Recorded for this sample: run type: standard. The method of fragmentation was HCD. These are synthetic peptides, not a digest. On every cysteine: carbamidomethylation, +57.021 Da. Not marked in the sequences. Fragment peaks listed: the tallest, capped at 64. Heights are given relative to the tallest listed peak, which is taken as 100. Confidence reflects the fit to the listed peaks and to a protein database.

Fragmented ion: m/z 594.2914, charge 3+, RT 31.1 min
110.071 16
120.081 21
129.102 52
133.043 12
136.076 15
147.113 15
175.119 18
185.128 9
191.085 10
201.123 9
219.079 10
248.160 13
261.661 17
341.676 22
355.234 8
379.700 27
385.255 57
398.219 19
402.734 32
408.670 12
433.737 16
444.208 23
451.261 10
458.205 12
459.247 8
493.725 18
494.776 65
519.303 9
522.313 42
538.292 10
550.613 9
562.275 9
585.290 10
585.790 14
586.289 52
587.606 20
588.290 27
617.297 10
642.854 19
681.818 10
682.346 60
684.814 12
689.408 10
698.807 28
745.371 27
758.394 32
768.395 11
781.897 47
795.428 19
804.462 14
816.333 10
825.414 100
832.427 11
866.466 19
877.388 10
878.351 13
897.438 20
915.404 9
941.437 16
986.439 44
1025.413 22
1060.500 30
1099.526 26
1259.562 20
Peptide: MSYDRYVAICHPLR
Conf.: confident, 99%
Modifications: only the fixed ones
Calculated mass: 1779.8549 Da
Bond coverage: 10 of 13
Measured neutral mass: 1779.852 Da
Assignments: 110.071: imm H | 133.043: imm C(cam) | 136.076: imm Y | 175.119: y(1) | 185.128: internal-AI | 191.085: a(2) | 219.079: b(2) | 261.661: y(4)^2 | 341.676: y(5)^2 | 385.255: y(3) | 398.219: y(6)^2 | 408.670: b(6)^2 | 433.737: y(7)^2 | 458.205: b(7)^2 | 493.725: b(8)^2 | 522.313: y(4) | 550.613: y(13)^3 | 588.290: p-H2O^3 | 642.854: y(10)^2 | 682.346: y(5) | 698.807: b(11)^2 | 781.897: y(12)^2 | 795.428: y(6) | 816.333: b(6) | 825.414: y(13)^2 | 866.466: y(7) | 915.404: b(7) | 986.439: b(8) | 1099.526: b(9) | 1259.562: b(10)